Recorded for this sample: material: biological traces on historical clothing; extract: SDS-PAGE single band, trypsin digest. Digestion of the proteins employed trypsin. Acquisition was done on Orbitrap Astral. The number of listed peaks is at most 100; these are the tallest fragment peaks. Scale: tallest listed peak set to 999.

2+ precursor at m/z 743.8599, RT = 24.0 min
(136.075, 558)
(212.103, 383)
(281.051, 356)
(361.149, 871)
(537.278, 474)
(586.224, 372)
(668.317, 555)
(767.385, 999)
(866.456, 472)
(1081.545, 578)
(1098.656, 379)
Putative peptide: ANGYNTVVMGASFR - probable
Chemical formula: C64H99N19O20S; Error: +1.2 ppm; Cleavages seen: 5 of 13
Peak identities: Y immonium = 136.075, y5 = 537.278, y6 = 668.317, y7 = 767.385, y8 = 866.456, y10 = 1081.545